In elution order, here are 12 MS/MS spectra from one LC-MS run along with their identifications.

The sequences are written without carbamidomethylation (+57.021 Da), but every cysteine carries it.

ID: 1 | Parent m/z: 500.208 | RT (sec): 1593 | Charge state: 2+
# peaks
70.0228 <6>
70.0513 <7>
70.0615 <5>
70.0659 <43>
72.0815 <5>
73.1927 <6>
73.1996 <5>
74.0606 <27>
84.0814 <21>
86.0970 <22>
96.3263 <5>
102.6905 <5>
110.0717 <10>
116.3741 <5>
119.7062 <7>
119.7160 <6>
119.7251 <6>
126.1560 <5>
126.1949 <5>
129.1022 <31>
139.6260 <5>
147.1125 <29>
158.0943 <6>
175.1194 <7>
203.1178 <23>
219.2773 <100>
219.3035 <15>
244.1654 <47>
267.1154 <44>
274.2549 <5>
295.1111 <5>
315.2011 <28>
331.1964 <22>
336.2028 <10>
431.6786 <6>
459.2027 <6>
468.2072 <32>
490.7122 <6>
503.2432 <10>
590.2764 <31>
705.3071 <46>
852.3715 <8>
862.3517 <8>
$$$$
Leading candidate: M[Oxidation]FDSGDSPK
Reliability: 0.99
Modified residues: oxidation on M1 | Cleavages seen: 7 of 8 | Protein match: Protein Obscurin (Obsc, A8DYP0) | Protein's organism: Drosophila melanogaster | Neutral mass: 998.401 Da | Stretches of unproven order: G5-D6
Fragment annotation: {"y2": 244.1654, "y7": 705.3071, "a2": 267.1154, "imm(P)": 70.0659, "precursor-CH4SO++": 468.2072, "y6": 590.2764, "y1-H2O": 129.1022, "y1": 147.1125, "y3": 331.1964, "imm(K-NH3)": 84.0814, "y5": 503.2432, "y8": 852.3715, "b2": 295.1111}

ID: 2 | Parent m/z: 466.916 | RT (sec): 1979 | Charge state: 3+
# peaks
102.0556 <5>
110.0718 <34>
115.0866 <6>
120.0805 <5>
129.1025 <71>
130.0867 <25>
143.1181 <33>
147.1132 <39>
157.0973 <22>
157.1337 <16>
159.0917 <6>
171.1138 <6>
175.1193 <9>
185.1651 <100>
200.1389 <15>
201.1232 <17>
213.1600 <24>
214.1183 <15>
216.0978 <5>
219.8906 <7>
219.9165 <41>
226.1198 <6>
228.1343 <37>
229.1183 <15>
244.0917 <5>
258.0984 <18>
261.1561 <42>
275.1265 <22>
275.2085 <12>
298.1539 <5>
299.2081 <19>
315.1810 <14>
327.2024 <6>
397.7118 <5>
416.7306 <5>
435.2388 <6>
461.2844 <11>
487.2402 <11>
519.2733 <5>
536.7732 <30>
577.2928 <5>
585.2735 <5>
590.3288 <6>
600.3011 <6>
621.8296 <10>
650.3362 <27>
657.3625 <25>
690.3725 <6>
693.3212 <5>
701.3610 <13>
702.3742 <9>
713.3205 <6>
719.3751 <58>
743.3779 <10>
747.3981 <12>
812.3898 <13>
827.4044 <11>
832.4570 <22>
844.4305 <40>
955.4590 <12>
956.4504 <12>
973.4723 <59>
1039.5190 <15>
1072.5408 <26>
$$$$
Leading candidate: VGGIVETNRPDNK
Reliability: 0.99
Modified residues: none | Cleavages seen: 9 of 12 | Protein match: 26S proteasome non-ATPase regulatory subunit 6 (Rpn7, Q9V3G7) | Protein's organism: Drosophila melanogaster | Neutral mass: 1397.726 Da | Stretches of unproven order: N8-D11
Fragment annotation: {"a2": 129.1025, "y8": 973.4723, "y2": 261.1561, "y7": 844.4305, "y1": 147.1132, "int GGI": 228.1343, "y9++": 536.7732, "y12++": 650.3362, "y9": 1072.5408, "y1-NH3": 130.0867, "b2": 157.0973, "a4": 299.2081, "b3": 214.1183, "y8-NH3": 956.4504, "y8-H2O": 955.4590, "y7-NH3": 827.4044, "y8++": 487.2402, "y6": 743.3779, "y11++": 621.8296, "b4": 327.2024, "imm(E)": 102.0556}
Probable second peptide in the scan: VIEEWKK, 2+, precursor 466.27. Ions: b2 213.1600, y2 275.2085, y3 461.2844, y4 590.3288, y5 719.3751, y6 832.4570

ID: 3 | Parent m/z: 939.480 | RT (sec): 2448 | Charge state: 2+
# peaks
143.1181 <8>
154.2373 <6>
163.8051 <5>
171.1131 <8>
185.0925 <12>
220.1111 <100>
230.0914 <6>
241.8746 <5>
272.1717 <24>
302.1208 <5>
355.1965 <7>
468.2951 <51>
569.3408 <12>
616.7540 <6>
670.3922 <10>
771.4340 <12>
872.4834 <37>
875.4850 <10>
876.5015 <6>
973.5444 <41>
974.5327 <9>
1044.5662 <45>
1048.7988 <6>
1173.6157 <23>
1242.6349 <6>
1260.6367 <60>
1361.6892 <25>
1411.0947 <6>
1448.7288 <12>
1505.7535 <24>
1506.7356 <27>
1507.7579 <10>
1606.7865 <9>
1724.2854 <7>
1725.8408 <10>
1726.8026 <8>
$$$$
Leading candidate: AVTTGSTSEATTTTTPVPR
Reliability: 0.99
Modified residues: none | Cleavages seen: 14 of 18 | Protein match: Mitochondrial thiamine pyrophosphate carrier (Tpc1, Q7K0L7) | Protein's organism: Drosophila melanogaster | Neutral mass: 1876.945 Da | Stretches of unproven order: A1-V2, P16-V17, P18-R19
Fragment annotation: {"y12": 1260.6367, "y4": 468.2951, "y10": 1044.5662, "y9": 973.5444, "y8": 872.4834, "y13": 1361.6892, "y15": 1505.7535, "y2": 272.1717, "y11": 1173.6157, "y14": 1448.7288, "y5": 569.3408, "y7": 771.4340, "y6": 670.3922, "b17": 1606.7865, "b2": 171.1131, "a2": 143.1181, "b4-H2O": 355.1965, "y12-H2O": 1242.6349}

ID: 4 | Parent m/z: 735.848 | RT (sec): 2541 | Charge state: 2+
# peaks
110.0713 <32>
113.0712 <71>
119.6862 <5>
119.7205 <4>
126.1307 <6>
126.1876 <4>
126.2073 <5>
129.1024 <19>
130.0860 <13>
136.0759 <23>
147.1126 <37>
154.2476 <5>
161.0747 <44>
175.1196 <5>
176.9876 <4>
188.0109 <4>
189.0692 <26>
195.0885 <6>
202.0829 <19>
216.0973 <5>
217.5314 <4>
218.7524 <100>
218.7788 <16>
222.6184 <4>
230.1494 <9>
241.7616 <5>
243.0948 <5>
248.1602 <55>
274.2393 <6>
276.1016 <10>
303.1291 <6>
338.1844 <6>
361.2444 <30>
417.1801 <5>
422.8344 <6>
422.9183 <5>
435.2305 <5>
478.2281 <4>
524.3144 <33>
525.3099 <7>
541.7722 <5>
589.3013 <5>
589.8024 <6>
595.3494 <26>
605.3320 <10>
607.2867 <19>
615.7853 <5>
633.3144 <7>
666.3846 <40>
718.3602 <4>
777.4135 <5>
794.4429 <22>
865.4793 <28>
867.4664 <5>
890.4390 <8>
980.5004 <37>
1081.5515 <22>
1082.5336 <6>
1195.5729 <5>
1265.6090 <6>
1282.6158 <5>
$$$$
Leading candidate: GMSNTDAQAAYITK
Reliability: 0.99
Modified residues: none | Cleavages seen: 12 of 13 | Protein match: Acyl-CoA binding protein 1, isoform A (Acbp1, Q9VLS4) | Protein's organism: Drosophila melanogaster | Neutral mass: 1469.681 Da | Stretches of unproven order: G1-M2
Fragment annotation: {"y2": 248.1602, "a2": 161.0747, "y6": 666.3846, "y1": 147.1126, "y9": 980.5004, "y4": 524.3144, "y3": 361.2444, "y8": 865.4793, "b2": 189.0692, "y5": 595.3494, "imm(Y)": 136.0759, "y10": 1081.5515, "y7": 794.4429, "y1-H2O": 129.1024, "int SN": 202.0829, "y1-NH3": 130.0860, "b3": 276.1016, "y2-H2O": 230.1494, "y12-NH3++": 633.3144, "int SNT": 303.1291, "y11-H2O++ 13C": 589.8024, "y12-NH3": 1265.6090, "int NT": 216.0973, "y12": 1282.6158, "y7-NH3": 777.4135, "y11-H2O++": 589.3013}

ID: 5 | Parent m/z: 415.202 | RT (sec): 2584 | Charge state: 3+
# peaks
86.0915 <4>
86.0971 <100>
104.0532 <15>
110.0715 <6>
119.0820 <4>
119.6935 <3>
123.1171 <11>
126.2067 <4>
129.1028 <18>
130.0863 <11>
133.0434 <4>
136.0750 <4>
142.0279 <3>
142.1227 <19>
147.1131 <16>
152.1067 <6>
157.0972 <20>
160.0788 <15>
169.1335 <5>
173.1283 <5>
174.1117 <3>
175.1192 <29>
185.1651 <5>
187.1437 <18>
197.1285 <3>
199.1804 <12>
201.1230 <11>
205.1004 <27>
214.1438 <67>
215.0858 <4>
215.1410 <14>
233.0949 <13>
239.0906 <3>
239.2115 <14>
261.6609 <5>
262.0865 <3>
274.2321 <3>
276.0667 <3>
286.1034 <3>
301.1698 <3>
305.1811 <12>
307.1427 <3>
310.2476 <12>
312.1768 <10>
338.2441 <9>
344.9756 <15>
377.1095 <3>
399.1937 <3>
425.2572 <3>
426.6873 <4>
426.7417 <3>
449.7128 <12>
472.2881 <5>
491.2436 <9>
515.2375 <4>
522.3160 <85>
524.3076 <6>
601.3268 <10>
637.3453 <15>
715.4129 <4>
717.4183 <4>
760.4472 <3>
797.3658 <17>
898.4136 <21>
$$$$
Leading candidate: LTMTCDPIHR
Reliability: 0.99
Modified residues: only the fixed ones | Cleavages seen: 8 of 9 | Protein match: GH20802p (Dmel\CG2233, Q9W3L4) | Protein's organism: Drosophila melanogaster | Neutral mass: 1242.584 Da | Stretches of unproven order: L1-T2
Fragment annotation: {"imm(L/I)": 86.0971, "y4": 522.3160, "y1": 175.1192, "int TM-CO": 205.1004, "y7": 898.4136, "a2": 187.1437, "y6": 797.3658, "y5": 637.3453, "imm(M)": 104.0532, "b2": 215.1410, "int TM": 233.0949, "y7++": 449.7128, "y2": 312.1768, "imm(H)": 110.0715, "y4++": 261.6609, "imm(C(cam))": 133.0434, "int TM-H2O": 215.0858, "y8++": 515.2375, "y3": 425.2572, "y6++": 399.1937, "int TCD": 377.1095, "int CD": 276.0667, "int TC": 262.0865, "b2-H2O": 197.1285}

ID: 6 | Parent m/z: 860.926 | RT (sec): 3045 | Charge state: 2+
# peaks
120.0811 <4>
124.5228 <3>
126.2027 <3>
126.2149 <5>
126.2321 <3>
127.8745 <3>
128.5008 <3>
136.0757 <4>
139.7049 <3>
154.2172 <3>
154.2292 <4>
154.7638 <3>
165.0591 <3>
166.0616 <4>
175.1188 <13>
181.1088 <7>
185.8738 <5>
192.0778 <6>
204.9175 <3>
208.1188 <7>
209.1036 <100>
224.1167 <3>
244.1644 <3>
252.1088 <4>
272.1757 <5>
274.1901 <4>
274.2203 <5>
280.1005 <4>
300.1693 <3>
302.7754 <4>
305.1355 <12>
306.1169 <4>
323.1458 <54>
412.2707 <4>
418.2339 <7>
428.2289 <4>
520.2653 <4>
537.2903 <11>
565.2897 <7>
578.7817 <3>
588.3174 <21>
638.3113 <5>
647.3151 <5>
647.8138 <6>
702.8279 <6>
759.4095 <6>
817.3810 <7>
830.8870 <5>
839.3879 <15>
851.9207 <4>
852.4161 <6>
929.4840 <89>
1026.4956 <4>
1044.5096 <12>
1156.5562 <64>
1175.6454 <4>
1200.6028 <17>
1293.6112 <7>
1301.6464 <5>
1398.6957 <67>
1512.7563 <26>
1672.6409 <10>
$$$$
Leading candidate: WLQHPEINDGGLGER
Reliability: 0.90
Modified residues: none | Cleavages seen: 6 of 14 | Protein match: Vinculin (Vinc, O46037) | Protein's organism: Drosophila melanogaster | Neutral mass: 1719.837 Da | Stretches of unproven order: W1-L2, P5-I7, N8-D9, G10-E14
Fragment annotation: {"y11": 1156.5562, "y6": 588.3174, "y1": 175.1188, "a4": 537.2903, "y8": 817.3810, "y12": 1293.6112, "b4": 565.2897, "y13-NH3++": 702.8279, "y12++ 13C": 647.8138, "precursor-NH3++": 852.4161, "y12-H2O++": 638.3113, "a2": 272.1757, "y12++": 647.3151, "b3": 428.2289, "precursor-H2O++": 851.9207, "b2": 300.1693, "y11++": 578.7817}

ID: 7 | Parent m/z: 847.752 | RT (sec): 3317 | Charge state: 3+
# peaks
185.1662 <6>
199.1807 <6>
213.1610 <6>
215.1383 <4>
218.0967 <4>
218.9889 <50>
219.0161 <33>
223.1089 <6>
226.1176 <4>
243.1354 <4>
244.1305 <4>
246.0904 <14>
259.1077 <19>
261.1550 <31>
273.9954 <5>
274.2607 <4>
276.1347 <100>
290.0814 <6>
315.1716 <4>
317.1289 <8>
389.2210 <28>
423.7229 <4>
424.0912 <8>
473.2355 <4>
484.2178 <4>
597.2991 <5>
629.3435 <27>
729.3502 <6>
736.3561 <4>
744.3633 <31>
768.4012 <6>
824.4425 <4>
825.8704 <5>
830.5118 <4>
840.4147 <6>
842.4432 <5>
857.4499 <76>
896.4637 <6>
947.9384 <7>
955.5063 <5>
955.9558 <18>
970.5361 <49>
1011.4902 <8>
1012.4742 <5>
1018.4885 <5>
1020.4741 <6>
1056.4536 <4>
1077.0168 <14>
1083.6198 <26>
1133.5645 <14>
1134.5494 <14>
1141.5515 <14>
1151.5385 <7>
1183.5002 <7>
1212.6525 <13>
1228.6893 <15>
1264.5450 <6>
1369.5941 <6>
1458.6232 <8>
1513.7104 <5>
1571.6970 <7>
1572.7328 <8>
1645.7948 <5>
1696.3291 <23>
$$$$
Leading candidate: FQIIEHQDGTCELIIDRPDNK
Reliability: 0.99
Modified residues: only the fixed ones | Cleavages seen: 15 of 20 | Protein match: Stretchin-Mlck, isoform R (Strn-Mlck, A1ZA73) | Protein's organism: Drosophila melanogaster | Neutral mass: 2540.234 Da | Stretches of unproven order: F1-Q2, G9-C11, P18-D19, N20-K21
Fragment annotation: {"b2": 276.1347, "y7": 857.4499, "y8": 970.5361, "y2": 261.1550, "y6": 744.3633, "b3": 389.2210, "y5": 629.3435, "y9": 1083.6198, "b2-NH3": 259.1077, "y16++": 955.9558, "y18++": 1077.0168, "y19++": 1133.5645, "y10": 1212.6525, "b12": 1458.6232, "b8": 1011.4902, "b13": 1571.6970, "b16-H2O++": 947.9384, "b10-H2O": 1151.5385, "y7-NH3": 840.4147, "b7": 896.4637, "int CE": 290.0814, "y17++": 1020.4741, "b6": 768.4012, "y13-NH3": 1513.7104, "y14": 1645.7948, "int IE": 243.1354, "y4": 473.2355, "y5++": 315.1716, "y2-NH3": 244.1305, "int IE-CO": 215.1383, "int DRPD": 484.2178}

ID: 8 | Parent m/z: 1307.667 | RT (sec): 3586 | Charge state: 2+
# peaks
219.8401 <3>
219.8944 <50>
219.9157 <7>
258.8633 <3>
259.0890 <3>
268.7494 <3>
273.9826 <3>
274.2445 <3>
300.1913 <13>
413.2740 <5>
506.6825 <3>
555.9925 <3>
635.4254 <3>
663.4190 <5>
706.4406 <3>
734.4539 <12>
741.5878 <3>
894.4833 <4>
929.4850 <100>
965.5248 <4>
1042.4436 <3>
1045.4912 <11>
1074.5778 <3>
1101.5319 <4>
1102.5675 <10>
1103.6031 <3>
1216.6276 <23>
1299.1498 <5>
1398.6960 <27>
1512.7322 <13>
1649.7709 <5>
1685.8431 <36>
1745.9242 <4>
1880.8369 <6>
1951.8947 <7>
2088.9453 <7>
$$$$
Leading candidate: SIVLLHACAHNPTGVDPTLEQWR
Reliability: 0.90
Modified residues: only the fixed ones | Cleavages seen: 10 of 22 | Neutral mass: 2613.319 Da | Stretches of unproven order: S1-V3, P12-D16, P17-R23
Fragment annotation: {"y7": 929.4850, "b16": 1685.8431, "y12": 1398.6960, "b11": 1216.6276, "y13": 1512.7322, "b3": 300.1913, "b7": 734.4539, "b10": 1102.5675, "y17": 1951.8947, "y18": 2088.9453, "y16": 1880.8369, "y14": 1649.7709, "b4": 413.2740, "precursor-NH3++": 1299.1498, "b6": 663.4190, "b9": 965.5248, "b8": 894.4833, "y19++": 1101.5319, "a10": 1074.5778, "a6": 635.4254}

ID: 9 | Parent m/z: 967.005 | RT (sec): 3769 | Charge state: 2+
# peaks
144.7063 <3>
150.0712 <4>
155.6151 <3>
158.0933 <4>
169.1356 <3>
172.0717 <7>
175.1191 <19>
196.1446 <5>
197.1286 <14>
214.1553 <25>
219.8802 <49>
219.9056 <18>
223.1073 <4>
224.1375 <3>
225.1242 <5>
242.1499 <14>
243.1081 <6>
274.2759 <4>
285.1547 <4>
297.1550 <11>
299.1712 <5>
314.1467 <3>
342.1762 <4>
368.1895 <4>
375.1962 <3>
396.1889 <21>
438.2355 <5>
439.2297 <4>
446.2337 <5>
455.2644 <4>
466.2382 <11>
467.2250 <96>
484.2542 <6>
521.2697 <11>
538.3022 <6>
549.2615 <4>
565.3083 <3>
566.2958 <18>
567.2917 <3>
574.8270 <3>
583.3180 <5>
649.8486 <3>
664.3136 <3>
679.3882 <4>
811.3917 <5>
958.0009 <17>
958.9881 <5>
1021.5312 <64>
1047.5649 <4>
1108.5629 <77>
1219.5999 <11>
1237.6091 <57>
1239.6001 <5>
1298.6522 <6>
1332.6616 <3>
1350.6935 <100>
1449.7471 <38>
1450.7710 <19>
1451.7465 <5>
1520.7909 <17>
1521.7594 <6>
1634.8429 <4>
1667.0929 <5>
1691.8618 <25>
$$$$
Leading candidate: QIGNAVLESPLTTYAAER
Reliability: 0.99
Modified residues: none | Cleavages seen: 12 of 17 | Neutral mass: 1931.995 Da | Stretches of unproven order: Q1-I2, P10-L11, T12-Y14, A16-E17
Fragment annotation: {"y12": 1350.6935, "b5-NH3": 467.2250, "y10": 1108.5629, "y9": 1021.5312, "y11": 1237.6091, "y13": 1449.7471, "a2": 214.1553, "y16": 1691.8618, "b4-NH3": 396.1889, "y1": 175.1191, "b6-NH3": 566.2958, "y14": 1520.7909, "precursor-H2O++": 958.0009, "b2": 242.1499, "b5-H2O": 466.2382, "y11-H2O": 1219.5999, "int GN": 172.0717, "int GNA": 243.1081, "b5": 484.2542, "y4": 446.2337, "y7": 811.3917, "b6": 583.3180, "b3": 299.1712, "b2-NH3": 225.1242, "int IGN": 285.1547, "int GNAV": 342.1762, "y1-NH3": 158.0933, "b7-NH3": 679.3882, "y15": 1634.8429, "y12-H2O": 1332.6616, "b2-H2O": 224.1375, "y3": 375.1962, "b6-H2O": 565.3083}

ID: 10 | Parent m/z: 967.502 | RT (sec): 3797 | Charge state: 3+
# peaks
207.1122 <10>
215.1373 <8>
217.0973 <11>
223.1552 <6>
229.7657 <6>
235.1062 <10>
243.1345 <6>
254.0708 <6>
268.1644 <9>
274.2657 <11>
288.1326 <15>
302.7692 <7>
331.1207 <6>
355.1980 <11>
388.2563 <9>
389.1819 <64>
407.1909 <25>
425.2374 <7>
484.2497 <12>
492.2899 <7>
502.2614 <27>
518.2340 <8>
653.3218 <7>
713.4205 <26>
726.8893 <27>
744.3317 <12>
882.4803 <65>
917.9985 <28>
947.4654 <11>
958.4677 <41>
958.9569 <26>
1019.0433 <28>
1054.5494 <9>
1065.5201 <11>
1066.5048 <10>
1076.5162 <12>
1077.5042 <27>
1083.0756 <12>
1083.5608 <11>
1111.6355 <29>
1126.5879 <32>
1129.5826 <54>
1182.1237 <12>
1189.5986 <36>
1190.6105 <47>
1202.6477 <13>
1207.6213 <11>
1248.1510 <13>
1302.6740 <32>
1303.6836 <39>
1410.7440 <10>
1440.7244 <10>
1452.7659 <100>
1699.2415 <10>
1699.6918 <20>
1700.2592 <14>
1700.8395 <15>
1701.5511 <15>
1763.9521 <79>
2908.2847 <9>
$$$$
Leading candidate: FSATIESGATTAPTLPEDERIPLDQIK
Reliability: 0.90
Modified residues: none | Cleavages seen: 12 of 26 | Protein match: Microtubule-associated protein futsch (futsch, Q9W596) | Protein's organism: Drosophila melanogaster | Neutral mass: 2899.484 Da | Stretches of unproven order: F1-S2, A3-T4, I5-E6, P13-L15, P16-D18, E19-I21, P22-D24, Q25-K27
Fragment annotation: {"y12": 1452.7659, "y15": 1763.9521, "y15++": 882.4803, "b4-H2O": 389.1819, "b23-H2O++": 1190.6105, "y21++": 1126.5879, "y9": 1111.6355, "y18++": 1019.0433, "y16++": 917.9985, "b5-H2O": 502.2614, "y12++": 726.8893, "y6": 713.4205, "b4": 407.1909, "b3-H2O": 288.1326, "y20++": 1083.0756, "y22-H2O++": 1182.1237, "b2-H2O": 217.0973, "b11": 1066.5048, "a2": 207.1122, "b2": 235.1062, "y3": 388.2563, "y19++": 1054.5494, "int TI": 215.1373, "int IE": 243.1345}

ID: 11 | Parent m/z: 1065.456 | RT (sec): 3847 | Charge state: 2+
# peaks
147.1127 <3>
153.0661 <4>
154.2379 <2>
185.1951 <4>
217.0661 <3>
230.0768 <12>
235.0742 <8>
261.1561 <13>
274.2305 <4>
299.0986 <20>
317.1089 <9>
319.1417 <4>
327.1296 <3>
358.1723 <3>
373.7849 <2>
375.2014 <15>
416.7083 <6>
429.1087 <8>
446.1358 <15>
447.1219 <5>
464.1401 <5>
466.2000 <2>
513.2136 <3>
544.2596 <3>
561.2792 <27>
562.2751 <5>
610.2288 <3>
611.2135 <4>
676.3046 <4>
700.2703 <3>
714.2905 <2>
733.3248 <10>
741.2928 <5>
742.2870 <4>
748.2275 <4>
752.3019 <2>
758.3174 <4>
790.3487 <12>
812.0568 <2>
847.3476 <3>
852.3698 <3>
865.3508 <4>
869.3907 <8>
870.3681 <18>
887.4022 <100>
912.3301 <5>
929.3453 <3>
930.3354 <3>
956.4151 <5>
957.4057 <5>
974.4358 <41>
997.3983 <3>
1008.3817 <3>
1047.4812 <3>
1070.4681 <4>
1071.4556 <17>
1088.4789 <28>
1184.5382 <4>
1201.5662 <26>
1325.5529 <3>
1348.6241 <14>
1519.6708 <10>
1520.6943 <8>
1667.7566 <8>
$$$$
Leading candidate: DNSM[Oxidation]FGNFLNSPGGDWNNK
Reliability: 0.99
Modified residues: oxidation on M4 | Cleavages seen: 16 of 18 | Protein match: Cytosolic Prostaglandin E synthase (cPges, Q9VH95) | Protein's organism: Drosophila melanogaster | Neutral mass: 2128.897 Da | Stretches of unproven order: D1-N2, G6-N7
Fragment annotation: {"y8": 887.4022, "y9": 974.4358, "y10": 1088.4789, "y4": 561.2792, "y11": 1201.5662, "b3-H2O": 299.0986, "y8-NH3": 870.3681, "y10-NH3": 1071.4556, "y3": 375.2014, "b4-H2O": 446.1358, "y12": 1348.6241, "y2": 261.1561, "y7": 790.3487, "b2": 230.0768, "y6": 733.3248, "b3": 317.1089, "int SM[Oxidation]": 235.0742, "y8-H2O": 869.3907, "b8-NH3": 912.3301, "b4": 464.1401, "y9-H2O": 956.4151, "y9-NH3": 957.4057, "b4-NH3": 447.1219, "y10-H2O": 1070.4681, "y11-NH3": 1184.5382, "y5": 676.3046, "int FGN": 319.1417, "b5": 611.2135, "b8-CH4SO": 865.3508, "b8": 929.3453, "y3-NH3": 358.1723, "y1": 147.1127, "int SM[Oxidation]-H2O": 217.0661, "int PGGD": 327.1296}

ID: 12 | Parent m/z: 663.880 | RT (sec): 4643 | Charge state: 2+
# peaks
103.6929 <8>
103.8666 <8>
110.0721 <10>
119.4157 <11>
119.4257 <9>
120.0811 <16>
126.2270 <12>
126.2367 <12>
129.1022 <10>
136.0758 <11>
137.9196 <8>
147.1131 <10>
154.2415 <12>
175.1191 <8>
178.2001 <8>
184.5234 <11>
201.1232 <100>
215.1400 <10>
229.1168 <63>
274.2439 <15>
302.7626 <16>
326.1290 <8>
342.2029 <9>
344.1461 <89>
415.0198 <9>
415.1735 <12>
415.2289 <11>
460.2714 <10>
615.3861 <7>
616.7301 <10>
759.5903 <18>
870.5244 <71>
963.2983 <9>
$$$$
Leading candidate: DLDLPTLVEALK
Reliability: 0.90
Modified residues: none | Cleavages seen: 5 of 11 | Protein match: UBX domain-containing protein 6 (amls, Q7K0S5) | Protein's organism: Drosophila melanogaster | Neutral mass: 1325.745 Da | Stretches of unproven order: D1-L2, P5-V8, E9-L11
Fragment annotation: {"a2": 201.1232, "b3": 344.1461, "y8": 870.5244, "b2": 229.1168, "int TL": 215.1400, "y1-H2O": 129.1022, "y1": 147.1131, "y4": 460.2714, "int LDL": 342.2029, "b3-H2O": 326.1290}

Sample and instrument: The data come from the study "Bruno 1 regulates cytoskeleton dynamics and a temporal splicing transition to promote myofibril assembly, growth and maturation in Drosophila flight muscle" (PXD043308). Origin (species): Drosophila melanogaster. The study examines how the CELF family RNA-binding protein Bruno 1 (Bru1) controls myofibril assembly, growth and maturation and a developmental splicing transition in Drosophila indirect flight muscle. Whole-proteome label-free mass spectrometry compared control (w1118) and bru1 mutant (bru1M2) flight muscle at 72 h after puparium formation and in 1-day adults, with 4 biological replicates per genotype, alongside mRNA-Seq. The sample: material: flight muscle. The enzyme used for digestion was trypsin. Instrument and fragmentation method: Q Exactive HF, HCD.